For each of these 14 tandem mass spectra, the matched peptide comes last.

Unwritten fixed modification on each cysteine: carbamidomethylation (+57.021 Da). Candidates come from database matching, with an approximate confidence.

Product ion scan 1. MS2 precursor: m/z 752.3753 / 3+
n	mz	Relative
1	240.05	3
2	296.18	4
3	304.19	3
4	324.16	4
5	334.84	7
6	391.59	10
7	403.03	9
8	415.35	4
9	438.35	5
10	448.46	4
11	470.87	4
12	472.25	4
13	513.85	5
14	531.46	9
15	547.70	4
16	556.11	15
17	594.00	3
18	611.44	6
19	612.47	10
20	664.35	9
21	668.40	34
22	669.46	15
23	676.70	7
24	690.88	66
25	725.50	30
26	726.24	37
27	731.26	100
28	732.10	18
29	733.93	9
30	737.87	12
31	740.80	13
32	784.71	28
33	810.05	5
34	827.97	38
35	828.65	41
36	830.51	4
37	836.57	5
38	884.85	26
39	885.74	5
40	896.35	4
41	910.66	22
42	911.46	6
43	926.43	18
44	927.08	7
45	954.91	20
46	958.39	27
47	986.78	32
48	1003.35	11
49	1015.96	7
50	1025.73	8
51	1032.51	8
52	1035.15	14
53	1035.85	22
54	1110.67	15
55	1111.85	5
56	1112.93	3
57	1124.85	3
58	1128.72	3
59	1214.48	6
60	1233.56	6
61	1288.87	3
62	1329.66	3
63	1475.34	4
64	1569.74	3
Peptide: WPGM(ox)ISSEQLSLELHQVER (99%)
Interpreted peaks: y_2 (304.19) | y_5(2+) (334.84) | y_6(2+) (391.59) | y_4 (531.46) | y_9(2+) (556.11) | y_10(2+) (612.47) | b_12-H2O(2+) (664.35) | y_5 (668.40) | y_5+i (669.46) | y_11(2+) (676.70) | b_13(2+) (737.87) | y_12(2+) (740.80) | y_13(2+) (784.71) | y_14(2+) (827.97) | y_15(2+) (884.85) | y_7 (910.66) | b_16(2+) (927.08) | y_16(2+) (958.39) | y_17(2+) (986.78) | b_9 (1032.51) | y_18(2+) (1035.15) | y_9 (1110.67) | y_9+i (1111.85) | b_14-H2O (1569.74)

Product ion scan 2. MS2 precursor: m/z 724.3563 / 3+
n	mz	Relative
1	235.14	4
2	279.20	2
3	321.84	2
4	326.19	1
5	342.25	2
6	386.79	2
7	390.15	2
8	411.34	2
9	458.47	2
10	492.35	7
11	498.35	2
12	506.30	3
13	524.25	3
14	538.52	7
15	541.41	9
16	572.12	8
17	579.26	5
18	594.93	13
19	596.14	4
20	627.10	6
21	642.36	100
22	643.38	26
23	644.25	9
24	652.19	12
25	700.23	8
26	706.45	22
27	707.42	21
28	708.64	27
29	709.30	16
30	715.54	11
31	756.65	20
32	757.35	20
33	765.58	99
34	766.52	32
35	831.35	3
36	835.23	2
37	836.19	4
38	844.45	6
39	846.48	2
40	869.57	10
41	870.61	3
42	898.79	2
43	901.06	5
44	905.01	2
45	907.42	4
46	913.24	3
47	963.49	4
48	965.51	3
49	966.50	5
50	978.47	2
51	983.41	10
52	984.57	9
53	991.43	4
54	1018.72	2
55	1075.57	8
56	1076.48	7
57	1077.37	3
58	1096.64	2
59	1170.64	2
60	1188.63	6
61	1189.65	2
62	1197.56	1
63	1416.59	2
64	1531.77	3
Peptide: DGHLLM(ox)DGGYINNLPADIAR (90%)
Interpreted peaks: y_9(2+) (492.35) | b_10(2+) (538.52) | b_11(2+) (594.93) | y_6 (642.36) | y_6+i (643.38) | b_12(2+) (652.19) | b_13-H2O(2+) or b_13-NH3(2+) (700.23) | b_13(2+) (708.64) | b_14-H2O(2+) (756.65) | b_14(2+) (765.58) | y_8 (869.57) | y_8+i (870.61) | b_18(2+) (963.49) | y_9-H2O (965.51) | y_9-NH3 (966.50) | y_9 (983.41) | b_10 (1075.57) | b_10+i (1076.48) | y_10 (1096.64) | b_11 (1188.63) | b_11+i (1189.65) | b_13 (1416.59)

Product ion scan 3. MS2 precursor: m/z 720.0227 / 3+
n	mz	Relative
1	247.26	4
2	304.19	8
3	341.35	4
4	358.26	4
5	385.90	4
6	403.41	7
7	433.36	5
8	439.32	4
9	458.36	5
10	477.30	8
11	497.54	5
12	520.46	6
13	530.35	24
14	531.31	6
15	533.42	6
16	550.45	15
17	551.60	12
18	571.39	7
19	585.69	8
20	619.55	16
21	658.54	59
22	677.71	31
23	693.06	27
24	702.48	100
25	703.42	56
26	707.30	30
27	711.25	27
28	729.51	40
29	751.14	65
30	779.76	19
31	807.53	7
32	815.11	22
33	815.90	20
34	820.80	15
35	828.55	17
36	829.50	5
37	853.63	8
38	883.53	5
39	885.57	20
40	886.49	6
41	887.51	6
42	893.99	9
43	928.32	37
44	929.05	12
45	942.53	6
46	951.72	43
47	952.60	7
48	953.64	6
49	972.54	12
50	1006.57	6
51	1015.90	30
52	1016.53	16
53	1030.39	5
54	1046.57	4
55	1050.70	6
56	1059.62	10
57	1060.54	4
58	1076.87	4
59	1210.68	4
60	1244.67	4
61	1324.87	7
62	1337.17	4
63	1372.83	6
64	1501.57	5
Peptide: KKYVEEHGAGSSGVAGAPEER (99%)
Interpreted peaks: y_2 (304.19) | b_3-NH3 (403.41) | y_3 (433.36) | y_4 (530.35) | y_4+i (531.31) | b_10(2+) (550.45) | y_6 (658.54) | y_20(3+) (677.71) | y_7 (729.51) | b_15(2+) (751.14) | b_16(2+) (779.76) | b_17(2+) (815.11) | y_17(2+) (820.80) | y_8 (828.55) | y_8+i (829.50) | y_9 (885.57) | y_9+i (886.49) | b_19(2+) (928.32) | y_19-H2O(2+) (942.53) | y_19(2+) (951.72) | y_10 (972.54) | y_20-H2O(2+) (1006.57) | y_20(2+) (1015.90) | y_11 (1059.62) | y_11+i (1060.54) | y_14 (1244.67)

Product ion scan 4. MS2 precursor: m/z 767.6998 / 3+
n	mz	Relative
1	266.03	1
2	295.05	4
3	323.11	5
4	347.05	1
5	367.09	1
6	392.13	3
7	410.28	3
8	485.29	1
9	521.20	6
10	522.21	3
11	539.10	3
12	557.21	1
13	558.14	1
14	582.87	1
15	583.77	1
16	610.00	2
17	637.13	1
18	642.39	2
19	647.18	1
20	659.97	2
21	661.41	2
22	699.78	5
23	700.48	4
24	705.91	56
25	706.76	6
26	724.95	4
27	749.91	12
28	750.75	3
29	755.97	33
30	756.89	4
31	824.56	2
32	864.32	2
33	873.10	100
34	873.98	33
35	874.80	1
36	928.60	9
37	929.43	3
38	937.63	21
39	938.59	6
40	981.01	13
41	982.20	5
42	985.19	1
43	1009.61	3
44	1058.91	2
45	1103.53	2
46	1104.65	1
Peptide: EGPGSEPDSQVDGGLSGASLGEKK (90%)
Interpreted peaks: b_4-H2O (323.11) | b_5-H2O (410.28) | b_6-H2O (539.10) | y_6 (661.41) | y_22(3+) (705.91) | y_23(3+) (724.95) | y_18(2+) (873.10) | y_19-H2O(2+) (928.60) | y_19(2+) (937.63) | y_20(2+) (981.01) | y_21(2+) (1009.61)

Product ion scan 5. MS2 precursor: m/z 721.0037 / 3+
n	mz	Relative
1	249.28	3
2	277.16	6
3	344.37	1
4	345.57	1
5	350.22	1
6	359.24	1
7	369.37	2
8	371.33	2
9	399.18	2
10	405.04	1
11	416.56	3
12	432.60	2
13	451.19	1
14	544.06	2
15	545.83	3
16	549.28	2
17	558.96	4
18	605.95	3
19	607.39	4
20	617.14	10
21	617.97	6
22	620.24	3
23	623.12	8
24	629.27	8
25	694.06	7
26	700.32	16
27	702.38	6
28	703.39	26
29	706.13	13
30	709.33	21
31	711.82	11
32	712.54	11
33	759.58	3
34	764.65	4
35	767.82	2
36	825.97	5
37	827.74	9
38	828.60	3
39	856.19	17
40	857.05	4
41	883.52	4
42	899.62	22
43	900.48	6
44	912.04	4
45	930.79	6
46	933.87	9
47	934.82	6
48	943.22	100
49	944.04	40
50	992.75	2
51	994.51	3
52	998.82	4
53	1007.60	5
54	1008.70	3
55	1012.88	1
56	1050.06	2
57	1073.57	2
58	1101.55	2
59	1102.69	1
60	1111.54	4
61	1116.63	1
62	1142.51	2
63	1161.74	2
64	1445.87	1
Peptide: FESSGQDM(ox)FRETIQNLSR (99%)
Interpreted peaks: b_2 (277.16) | b_4 (451.19) | y_9(2+) (558.96) | y_5 (617.14) | y_16(3+) (629.27) | y_11(2+) (706.13) | y_6-H2O (712.54) | y_13(2+) or b_14-H2O(2+) (827.74) | y_14(2+) (856.19) | y_15(2+) (899.62) | y_16-H2O(2+) (933.87) | y_16(2+) (943.22) | y_17(2+) (1007.60) | y_9 (1116.63)

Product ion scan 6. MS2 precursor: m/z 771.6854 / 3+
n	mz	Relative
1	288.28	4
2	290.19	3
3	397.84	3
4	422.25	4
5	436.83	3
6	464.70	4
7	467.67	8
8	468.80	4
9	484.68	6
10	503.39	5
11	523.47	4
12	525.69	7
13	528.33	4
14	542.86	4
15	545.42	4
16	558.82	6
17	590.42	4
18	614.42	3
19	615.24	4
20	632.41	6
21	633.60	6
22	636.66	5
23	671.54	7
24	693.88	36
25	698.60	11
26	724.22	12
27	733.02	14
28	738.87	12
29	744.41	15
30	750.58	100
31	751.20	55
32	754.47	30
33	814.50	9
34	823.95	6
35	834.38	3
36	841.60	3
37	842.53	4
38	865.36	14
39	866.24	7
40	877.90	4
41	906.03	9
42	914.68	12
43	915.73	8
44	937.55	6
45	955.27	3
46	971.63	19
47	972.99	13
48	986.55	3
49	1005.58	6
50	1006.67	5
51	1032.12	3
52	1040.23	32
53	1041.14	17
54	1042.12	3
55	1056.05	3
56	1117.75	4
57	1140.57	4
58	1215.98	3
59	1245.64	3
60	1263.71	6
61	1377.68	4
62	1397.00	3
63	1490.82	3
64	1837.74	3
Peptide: SM(ox)HNVTHNLEEDEEEVTKR (99%)
Interpreted peaks: b_9(2+) (525.69) | y_9-H2O(2+) (558.82) | b_10(2+) (590.42) | y_5-H2O (614.42) | y_17(3+) (693.88) | y_6-NH3 (744.41) | y_13(2+) (814.50) | b_14(2+) (841.60) | y_14(2+) (865.36) | b_15(2+) (906.03) | y_15(2+) (914.68) | b_8 (937.55) | y_16(2+) (971.63) | y_8 (1005.58) | y_17(2+) (1040.23) | y_10-H2O (1245.64) | y_10 (1263.71) | y_12 (1490.82)

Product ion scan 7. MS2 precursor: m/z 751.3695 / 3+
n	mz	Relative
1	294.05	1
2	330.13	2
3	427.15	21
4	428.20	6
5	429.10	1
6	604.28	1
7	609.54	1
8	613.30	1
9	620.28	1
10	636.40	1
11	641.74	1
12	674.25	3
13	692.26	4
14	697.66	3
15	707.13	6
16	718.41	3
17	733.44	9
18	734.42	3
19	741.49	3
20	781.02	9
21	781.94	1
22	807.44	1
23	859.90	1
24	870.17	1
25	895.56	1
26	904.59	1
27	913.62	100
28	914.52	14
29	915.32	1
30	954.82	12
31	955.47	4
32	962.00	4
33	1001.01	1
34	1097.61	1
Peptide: GSSLPGKPTSPHNGQDPPAPPVD (90%)
Interpreted peaks: y_3 (330.13) | y_4 (427.15) | y_4+i (428.20) | y_7 (692.26) | b_16(2+) (781.02) | b_19(2+) (913.62) | y_19(2+) (954.82) | b_20(2+) (962.00)

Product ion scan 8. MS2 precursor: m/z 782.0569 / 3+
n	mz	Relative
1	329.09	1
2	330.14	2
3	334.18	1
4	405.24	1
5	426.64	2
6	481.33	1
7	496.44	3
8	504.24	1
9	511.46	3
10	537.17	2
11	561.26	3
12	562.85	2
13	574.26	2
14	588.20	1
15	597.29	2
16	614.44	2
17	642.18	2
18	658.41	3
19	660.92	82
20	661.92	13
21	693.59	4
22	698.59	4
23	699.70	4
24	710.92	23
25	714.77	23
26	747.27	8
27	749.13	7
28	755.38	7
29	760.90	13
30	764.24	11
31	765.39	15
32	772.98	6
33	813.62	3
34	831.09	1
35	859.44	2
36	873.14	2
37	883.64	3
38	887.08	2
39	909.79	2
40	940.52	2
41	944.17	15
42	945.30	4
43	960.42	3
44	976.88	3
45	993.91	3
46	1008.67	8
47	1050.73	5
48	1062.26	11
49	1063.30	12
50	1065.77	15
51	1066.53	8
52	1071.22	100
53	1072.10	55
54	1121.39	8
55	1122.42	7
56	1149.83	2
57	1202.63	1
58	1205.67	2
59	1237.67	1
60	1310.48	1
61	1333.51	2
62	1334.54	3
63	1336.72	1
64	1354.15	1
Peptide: LTNENM(ox)EITSALQSEQHVKR (90%)
Interpreted peaks: y_11(2+) (642.18) | b_12-H2O(2+) (658.41) | y_18(3+) (710.92) | y_13(2+) (749.13) | y_14(2+) (813.62) | y_7 (883.64) | y_16(2+) (944.17) | y_17(2+) (1008.67) | b_9 (1062.26) | y_18(2+) (1065.77) | b_12 (1333.51)

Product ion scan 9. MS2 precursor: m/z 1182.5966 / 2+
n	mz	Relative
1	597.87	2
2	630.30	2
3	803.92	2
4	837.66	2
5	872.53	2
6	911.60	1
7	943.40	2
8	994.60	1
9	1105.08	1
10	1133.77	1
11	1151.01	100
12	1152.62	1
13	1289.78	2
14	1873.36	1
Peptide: (ac)-M(ox)QQALELALDRAEYVIESAR (90%)
Interpreted peaks: b_5 (630.30) | y_7 (837.66) | b_7 (872.53)

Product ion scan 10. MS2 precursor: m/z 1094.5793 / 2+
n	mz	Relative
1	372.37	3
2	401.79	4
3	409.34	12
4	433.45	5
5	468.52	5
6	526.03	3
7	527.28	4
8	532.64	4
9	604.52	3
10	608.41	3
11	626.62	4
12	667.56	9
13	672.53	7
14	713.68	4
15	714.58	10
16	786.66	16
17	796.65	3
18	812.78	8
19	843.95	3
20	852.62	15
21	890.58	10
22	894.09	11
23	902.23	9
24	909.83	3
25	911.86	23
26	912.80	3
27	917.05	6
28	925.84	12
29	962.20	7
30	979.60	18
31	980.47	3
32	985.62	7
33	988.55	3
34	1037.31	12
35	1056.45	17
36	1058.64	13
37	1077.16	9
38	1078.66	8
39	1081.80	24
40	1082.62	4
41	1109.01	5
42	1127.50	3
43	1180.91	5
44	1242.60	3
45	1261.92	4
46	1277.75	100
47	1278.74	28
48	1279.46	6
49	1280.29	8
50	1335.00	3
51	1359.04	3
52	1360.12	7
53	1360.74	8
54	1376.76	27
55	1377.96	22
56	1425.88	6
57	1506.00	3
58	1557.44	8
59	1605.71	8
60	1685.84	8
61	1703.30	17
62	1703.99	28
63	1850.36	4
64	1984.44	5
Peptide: VPAAFPTKVPVPGPGSGGNGPER (90%)
Interpreted peaks: b_5-H2O (468.52) | b_7-NH3 (667.56) | b_8 (812.78) | b_9 (911.86) | b_9+i (912.80) | y_19(2+) (925.84) | y_12 (1081.80) | y_12+i (1082.62) | y_13 (1180.91) | b_13 (1261.92) | y_14 (1277.75) | y_14+i (1278.74) | b_14 (1359.04) | y_15 (1376.76) | y_15+i (1377.96) | y_18 (1703.30)

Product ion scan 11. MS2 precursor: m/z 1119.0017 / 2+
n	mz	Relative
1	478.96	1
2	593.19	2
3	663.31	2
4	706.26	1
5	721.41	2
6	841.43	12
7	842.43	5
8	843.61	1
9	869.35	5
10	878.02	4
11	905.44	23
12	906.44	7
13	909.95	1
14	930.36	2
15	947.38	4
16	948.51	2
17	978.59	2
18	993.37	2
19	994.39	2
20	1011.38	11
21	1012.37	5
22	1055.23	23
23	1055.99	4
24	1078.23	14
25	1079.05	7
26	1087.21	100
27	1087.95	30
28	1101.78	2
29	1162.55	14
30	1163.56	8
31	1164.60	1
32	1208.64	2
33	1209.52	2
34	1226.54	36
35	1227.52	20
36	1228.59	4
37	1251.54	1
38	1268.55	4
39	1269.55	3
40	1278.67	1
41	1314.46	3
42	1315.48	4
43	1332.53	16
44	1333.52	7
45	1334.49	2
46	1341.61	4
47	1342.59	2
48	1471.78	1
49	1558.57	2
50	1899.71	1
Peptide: AAYLNM(ox)SEDPSHPSM(ox)ALNTR (90%)
Interpreted peaks: b_6-NH3 (663.31) | y_6 (721.41) | y_8 (905.44) | y_8+i (906.44) | b_9-H2O (993.37) | b_9 (1011.38) | b_9+i (1012.37) | y_11 (1226.54) | y_11+i (1227.52) | b_12-H2O (1314.46) | b_12-NH3 (1315.48) | b_12 (1332.53) | b_12+i (1333.52) | y_12 (1341.61) | y_12+i (1342.59)

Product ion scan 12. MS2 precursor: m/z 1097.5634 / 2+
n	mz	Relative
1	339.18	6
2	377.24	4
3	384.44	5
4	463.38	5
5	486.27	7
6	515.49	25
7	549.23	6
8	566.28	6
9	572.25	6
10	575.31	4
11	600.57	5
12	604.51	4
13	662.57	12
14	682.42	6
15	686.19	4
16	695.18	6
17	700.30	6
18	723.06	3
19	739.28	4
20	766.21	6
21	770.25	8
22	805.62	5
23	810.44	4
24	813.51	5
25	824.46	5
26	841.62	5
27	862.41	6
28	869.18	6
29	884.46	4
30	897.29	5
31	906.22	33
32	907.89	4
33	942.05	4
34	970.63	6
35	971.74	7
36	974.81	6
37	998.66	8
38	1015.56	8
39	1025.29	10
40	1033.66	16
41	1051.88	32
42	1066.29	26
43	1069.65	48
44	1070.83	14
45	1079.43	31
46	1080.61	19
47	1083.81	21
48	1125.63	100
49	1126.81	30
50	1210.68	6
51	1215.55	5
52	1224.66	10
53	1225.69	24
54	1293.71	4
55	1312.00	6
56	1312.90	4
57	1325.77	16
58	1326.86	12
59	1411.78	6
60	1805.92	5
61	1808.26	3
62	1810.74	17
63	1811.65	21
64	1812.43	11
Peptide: RNLPVNFEVARESGPPHM(ox)K (90%)
Interpreted peaks: b_3 (384.44) | b_4-H2O (463.38) | y_6 (682.42) | a_7 (813.51) | b_7-NH3 (824.46) | b_7 (841.62) | y_16(2+) (906.22) | b_8 (970.63) | b_9 (1069.65) | b_9+i (1070.83) | y_10 (1125.63) | y_10+i (1126.81) | y_11 (1224.66) | y_16 (1810.74) | y_16+i (1811.65)

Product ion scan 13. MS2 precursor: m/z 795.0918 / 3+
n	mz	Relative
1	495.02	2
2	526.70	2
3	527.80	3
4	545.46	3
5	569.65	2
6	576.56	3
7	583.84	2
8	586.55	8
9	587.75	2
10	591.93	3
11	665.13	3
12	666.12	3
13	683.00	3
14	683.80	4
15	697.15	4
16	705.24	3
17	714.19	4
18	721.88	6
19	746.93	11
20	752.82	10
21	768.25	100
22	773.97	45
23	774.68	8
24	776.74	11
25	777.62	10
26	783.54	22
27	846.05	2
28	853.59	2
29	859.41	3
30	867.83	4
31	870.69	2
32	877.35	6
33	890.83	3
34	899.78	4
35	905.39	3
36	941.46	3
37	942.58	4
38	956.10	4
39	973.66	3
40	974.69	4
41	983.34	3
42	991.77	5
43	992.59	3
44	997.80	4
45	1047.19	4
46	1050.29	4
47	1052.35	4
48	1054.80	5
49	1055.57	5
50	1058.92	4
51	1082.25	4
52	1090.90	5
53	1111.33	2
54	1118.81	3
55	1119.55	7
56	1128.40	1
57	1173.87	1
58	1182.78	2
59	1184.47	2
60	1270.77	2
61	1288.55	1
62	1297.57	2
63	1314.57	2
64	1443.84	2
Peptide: QM(ox)LGERLFPLIQAM(ox)HPTLAGK (99%)
Interpreted peaks: y_6 (586.55) | y_11(2+) (591.93) | y_13(2+) (697.15) | y_20(3+) (752.82) | y_9 (941.46) | y_19(2+) (1054.80)

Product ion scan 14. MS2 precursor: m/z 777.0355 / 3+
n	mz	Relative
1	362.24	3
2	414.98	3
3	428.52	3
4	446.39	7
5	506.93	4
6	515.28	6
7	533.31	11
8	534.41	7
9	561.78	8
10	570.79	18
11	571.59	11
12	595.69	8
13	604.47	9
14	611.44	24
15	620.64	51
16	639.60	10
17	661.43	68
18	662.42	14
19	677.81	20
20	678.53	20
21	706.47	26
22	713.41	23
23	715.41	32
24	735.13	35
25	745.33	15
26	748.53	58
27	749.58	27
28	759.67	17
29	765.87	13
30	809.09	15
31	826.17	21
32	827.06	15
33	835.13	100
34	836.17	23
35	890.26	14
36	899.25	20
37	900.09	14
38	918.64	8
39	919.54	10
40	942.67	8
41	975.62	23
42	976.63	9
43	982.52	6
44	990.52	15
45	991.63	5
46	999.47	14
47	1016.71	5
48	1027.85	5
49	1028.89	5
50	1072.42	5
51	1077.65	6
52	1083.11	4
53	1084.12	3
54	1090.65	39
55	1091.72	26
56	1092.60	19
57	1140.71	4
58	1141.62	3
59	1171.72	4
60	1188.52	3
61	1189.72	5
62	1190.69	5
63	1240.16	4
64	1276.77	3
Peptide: REGPGSEPDSQVDGGLSGASLGEK (99%)
Interpreted peaks: y_4 (446.39) | b_10(2+) (506.93) | y_5-H2O (515.28) | y_5 (533.31) | b_11(2+) (570.79) | y_13(2+) (595.69) | y_6 (604.47) | b_12-H2O(2+) (611.44) | b_12(2+) (620.64) | y_7 (661.43) | y_7+i (662.42) | b_13(2+) (677.81) | b_14(2+) (706.47) | b_7 (713.41) | b_15(2+) (735.13) | y_8 (748.53) | y_8+i (749.58) | y_17(2+) (809.09) | b_17-H2O(2+) (826.17) | b_17(2+) (835.13) | b_19(2+) (899.25) | y_10 (918.64) | b_20(2+) (942.67) | y_11 (975.62) | y_11+i (976.63) | b_22(2+) (1027.85) | b_23-H2O(2+) (1083.11) | y_12 (1090.65) | y_12+i (1091.72) | b_11 (1140.71) | b_11+i (1141.62) | y_13-H2O (1171.72) | y_13 (1189.72) | y_13+i (1190.69)

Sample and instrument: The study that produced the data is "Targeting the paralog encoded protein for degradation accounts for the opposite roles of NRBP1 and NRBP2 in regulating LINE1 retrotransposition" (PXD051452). Species sampled: Homo sapiens. Protease used: trypsin. Fragment masses are of low resolution, good to about 0.5 m/z.